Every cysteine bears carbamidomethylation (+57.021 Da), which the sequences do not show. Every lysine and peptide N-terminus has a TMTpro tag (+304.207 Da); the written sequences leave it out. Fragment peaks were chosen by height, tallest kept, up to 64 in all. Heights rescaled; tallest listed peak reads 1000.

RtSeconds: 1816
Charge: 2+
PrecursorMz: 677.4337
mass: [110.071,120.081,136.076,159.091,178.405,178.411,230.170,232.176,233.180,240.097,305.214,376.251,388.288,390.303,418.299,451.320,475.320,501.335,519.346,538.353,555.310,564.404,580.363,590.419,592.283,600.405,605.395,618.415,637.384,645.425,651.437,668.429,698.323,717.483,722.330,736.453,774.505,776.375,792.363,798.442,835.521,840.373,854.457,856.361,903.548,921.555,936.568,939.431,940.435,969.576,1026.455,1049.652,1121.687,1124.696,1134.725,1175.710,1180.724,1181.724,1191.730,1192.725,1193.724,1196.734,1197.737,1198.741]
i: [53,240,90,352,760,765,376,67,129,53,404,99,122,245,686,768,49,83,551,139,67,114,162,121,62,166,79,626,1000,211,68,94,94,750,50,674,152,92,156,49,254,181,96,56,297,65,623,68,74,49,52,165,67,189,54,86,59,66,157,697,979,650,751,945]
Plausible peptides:
- LTVVGEK (very strong, 99%)
Modified residues: only the fixed ones
Mass error: +0.3 ppm
Bond coverage: 6 of 6
Protein: Set1/Ash2 histone methyltransferase complex subunit ASH2 (ASH2L, Q9UBL3)
Residues the ladder does not order: none
Fragment annotation:
intact tag	305.21
a1	390.30
b1	418.30
y1	451.32
b2-H2O	501.34
b2	519.35
y2	580.36
a3	590.42
b3-H2O	600.41
b3	618.42
y3	637.38
p-H2O 2+	668.43
b4	717.48
y4	736.45
b5	774.51
y5	835.52
b6	903.55
y6	936.57

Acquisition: Organism: Homo sapiens. Experimental condition: strain: HCT116; material: cell lysate; extract: soluble fraction after 48-58 °C heat gradient; multiplexed treatments: water control, O-acetyl-ADP-ribose, ADP-ribose, nicotinamide, NAD, AMP (1 mM each). Protease: trypsin. Instrument used: Orbitrap Fusion Lumos. Fragmentation used: HCD.